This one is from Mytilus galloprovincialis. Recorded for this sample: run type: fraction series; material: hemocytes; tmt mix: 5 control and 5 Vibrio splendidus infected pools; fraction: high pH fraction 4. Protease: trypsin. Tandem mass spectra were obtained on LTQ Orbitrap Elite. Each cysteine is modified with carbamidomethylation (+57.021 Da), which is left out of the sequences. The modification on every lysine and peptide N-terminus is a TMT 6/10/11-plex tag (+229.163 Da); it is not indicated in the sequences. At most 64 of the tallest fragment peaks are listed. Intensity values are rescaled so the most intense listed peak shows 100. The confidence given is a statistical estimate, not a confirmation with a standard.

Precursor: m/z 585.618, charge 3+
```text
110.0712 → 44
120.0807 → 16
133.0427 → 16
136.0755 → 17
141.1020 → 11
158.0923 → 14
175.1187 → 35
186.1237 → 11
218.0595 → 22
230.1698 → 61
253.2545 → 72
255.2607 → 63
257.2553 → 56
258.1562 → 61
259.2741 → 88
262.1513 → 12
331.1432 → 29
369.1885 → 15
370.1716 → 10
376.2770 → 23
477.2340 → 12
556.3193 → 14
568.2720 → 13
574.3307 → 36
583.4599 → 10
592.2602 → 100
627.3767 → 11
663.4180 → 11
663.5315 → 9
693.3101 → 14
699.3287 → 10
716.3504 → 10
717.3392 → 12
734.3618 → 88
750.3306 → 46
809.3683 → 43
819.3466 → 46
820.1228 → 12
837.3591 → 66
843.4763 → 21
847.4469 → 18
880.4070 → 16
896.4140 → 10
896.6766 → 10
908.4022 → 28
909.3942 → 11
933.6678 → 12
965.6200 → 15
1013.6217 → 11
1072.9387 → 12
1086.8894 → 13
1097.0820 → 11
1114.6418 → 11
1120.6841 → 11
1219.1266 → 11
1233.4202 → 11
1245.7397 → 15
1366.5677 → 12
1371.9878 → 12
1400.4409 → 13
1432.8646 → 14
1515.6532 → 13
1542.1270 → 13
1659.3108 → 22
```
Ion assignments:
y1: 175.12
y5: 574.33
y6: 734.36
y7: 847.45
b2: 477.23
b3: 592.26
b4: 693.31
b5: 750.33
b6: 837.36
b7: 908.40
y1-NH3: 158.09
y2-H2O: 258.16
y5-H2O: 556.32
y6-H2O: 716.35
y6-NH3: 717.34
b6-H2O: 819.35
a6: 809.37
a7: 880.41
int(ICG): 331.14
imm(C(cam)): 133.04
tag ion: 230.17
Candidates, best first:
* SCDTGSAICGIQTR [0.99]
Mods: only the fixed ones
Formula: C66[13C]4H120N21[15N]O26S2
Theoretical neutral mass: 1753.8290 Da
Bonds covered: 9 of 13
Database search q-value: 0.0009
Species: Mytilus galloprovincialis
Observed mass: 1753.832 Da